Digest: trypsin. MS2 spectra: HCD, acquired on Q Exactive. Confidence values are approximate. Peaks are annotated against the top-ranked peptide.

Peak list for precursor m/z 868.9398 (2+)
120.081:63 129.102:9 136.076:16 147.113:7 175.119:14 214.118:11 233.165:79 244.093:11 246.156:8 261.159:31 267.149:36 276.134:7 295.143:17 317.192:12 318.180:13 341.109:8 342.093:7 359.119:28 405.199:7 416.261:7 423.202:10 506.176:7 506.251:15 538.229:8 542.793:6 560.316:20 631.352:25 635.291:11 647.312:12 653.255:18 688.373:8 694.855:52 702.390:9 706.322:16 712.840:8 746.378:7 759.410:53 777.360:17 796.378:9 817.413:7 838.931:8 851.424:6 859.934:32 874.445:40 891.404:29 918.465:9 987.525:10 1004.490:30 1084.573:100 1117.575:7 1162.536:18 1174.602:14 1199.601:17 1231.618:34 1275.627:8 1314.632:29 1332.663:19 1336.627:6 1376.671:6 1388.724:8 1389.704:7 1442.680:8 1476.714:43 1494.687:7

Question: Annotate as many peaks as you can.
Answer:
  120.081 imm. F
  129.102 y1-H2O
  147.113 y1
  233.165 a2
  261.159 b2
  318.180 b3
  405.199 y3
  506.251 y4
  635.291 y5
  706.322 y6
  777.360 y7
  859.934 precursor-H2O++
  891.404 y8
  1004.490 y9
  1084.573 b12-H2O
  1117.575 y10
  1174.602 y11
  1231.618 b13
  1314.632 y13-H2O
  1332.663 b14
  1476.714 y15

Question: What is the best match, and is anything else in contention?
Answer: FIGSTGGLLNAAETEEK
How sure: very strong, 99%

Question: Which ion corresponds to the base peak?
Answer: For m/z 1084.573, the assignment is b12-H2O: the first 12 residues (FIGSTGGLLNAA), charge 1+ after loss of water.

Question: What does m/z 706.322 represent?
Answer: The peak at m/z 706.322 is assigned to y6, which represents the last 6 residues (AETEEK), charge 1+.

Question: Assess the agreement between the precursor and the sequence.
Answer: The theoretical value, m/z 868.9387, yields a relative error of +1.3 ppm.

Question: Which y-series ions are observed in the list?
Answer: y1, y3, y4, y5, y6, y7, y8, y9, y10, y11 and y15.